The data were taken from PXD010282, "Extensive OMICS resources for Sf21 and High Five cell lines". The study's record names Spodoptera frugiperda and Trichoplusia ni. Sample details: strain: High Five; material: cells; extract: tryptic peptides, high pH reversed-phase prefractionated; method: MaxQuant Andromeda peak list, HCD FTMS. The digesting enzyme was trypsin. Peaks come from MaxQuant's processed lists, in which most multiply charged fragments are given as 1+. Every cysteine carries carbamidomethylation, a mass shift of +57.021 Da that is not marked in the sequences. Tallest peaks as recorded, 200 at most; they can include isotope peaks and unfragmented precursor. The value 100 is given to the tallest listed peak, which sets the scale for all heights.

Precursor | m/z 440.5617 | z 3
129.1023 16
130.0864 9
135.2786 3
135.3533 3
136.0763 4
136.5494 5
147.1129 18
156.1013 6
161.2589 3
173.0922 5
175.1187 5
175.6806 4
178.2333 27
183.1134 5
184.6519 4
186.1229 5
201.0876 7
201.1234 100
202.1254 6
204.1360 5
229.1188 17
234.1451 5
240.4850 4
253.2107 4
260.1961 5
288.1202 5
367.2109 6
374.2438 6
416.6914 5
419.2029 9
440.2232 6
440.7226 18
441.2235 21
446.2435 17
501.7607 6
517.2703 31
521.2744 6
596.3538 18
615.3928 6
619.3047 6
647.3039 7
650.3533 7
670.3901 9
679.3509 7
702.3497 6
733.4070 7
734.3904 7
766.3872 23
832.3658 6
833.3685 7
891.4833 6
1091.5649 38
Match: DLAESAHAQHIK
P(correct): 0.99
Matched intensity: 50% | Backbone bonds with an ion: 6 of 11 | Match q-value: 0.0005 | Taxon: Trichoplusia ni | Observed mass: 1318.663 Da
Assignments: {"129.1023": "y1-H2O", "130.0864": "y1-NH3", "147.1129": "y1", "173.0922": "AE-CO internal", "201.0876": "AE internal", "201.1234": "a2", "202.1254": "a2 13C", "229.1188": "b2", "260.1961": "y2", "288.1202": "AES internal", "367.2109": "y6^2", "446.2435": "y8^2", "501.7607": "y9-H2O^2", "596.3538": "y5", "733.4070": "y6", "891.4833": "y8", "1091.5649": "y10"}